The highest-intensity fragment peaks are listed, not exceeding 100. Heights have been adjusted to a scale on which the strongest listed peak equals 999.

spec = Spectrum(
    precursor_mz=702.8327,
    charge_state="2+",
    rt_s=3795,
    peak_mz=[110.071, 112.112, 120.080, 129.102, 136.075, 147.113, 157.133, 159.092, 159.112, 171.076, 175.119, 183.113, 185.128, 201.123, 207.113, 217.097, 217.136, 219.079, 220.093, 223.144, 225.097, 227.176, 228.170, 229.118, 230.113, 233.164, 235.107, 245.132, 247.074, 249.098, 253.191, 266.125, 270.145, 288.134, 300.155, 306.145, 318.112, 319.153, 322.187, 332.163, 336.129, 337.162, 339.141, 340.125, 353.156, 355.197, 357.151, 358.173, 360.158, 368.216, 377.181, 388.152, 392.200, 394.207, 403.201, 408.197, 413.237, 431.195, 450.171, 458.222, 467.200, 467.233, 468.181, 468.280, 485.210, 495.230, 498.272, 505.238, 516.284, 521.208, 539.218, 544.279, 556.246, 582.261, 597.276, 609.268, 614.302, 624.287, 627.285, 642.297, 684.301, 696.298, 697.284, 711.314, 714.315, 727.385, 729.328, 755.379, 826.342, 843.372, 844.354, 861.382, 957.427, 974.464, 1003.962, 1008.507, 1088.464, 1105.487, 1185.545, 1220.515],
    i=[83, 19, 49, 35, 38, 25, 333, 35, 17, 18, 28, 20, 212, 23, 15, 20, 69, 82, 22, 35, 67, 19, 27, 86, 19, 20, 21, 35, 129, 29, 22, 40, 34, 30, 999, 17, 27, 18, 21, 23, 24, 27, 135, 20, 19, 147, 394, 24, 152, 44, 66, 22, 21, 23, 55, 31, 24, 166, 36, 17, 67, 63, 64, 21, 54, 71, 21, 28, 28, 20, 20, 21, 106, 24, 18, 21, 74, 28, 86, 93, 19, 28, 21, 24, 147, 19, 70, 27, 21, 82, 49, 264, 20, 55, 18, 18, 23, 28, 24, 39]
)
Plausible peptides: {"ALDMIFSAAQHSN": 0.99}
Modifications: none
Chemical formula: C60H93N17O20S
Calculated mass: 1403.6503 Da
Precursor error: +0.4 ppm
Protein match: FYVE, RhoGEF and PH domain-containing protein 2 (FGD2, Q7Z6J4)
Species: Homo sapiens
Neutral mass: 1403.651 Da
What each peak is: Imm-H at 110.071 | Imm-F at 120.080 | a2 at 157.133 | b2 at 185.128 | int(LD-CO) at 201.123 | int(FS-CO) at 207.113 | int(FS-H2O) at 217.097 | int(MI-CO) at 217.136 | int(DM-CO) at 219.079 | y2 at 220.093 | int(HS) at 225.097 | int(LD) at 229.118 | int(SAA) at 230.113 | int(FS) at 235.107 | int(MI) at 245.132 | int(DM) at 247.074 | int(QH) at 266.125 | int(FSA-H2O) at 288.134 | b3 at 300.155 | int(FSA) at 306.145 | int(AQH) at 337.162 | y3-H2O at 339.141 | y3-NH3 at 340.125 | int(QHS) at 353.156 | y3 at 357.151 | int(SAAQ) at 358.173 | int(LDM) at 360.158 | int(FSAA) at 377.181 | int(MIF) at 392.200 | a4 at 403.201 | int(AAQH) at 408.197 | b4 at 431.195 | y4-H2O at 467.200 | y4-NH3 at 468.181 | y4 at 485.210 | a5 at 516.284 | y5-NH3 at 539.218 | b5 at 544.279 | y5 at 556.246 | y6-H2O at 609.268 | y6 at 627.285 | y7-H2O at 696.298 | y7-NH3 at 697.284 | y7 at 714.315 | y8-H2O at 843.372 | y8-NH3 at 844.354 | y8 at 861.382 | y9 at 974.464

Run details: Material from Homo sapiens was analysed. Sample conditions: clinical group: histologically normal; time: adult; material: B cells; extract: basic reversed-phase peptide fractionation; method: basic reversed-phase fractionation, LTQ Orbitrap Elite; fraction: 03. Fragmentation mode: HCD.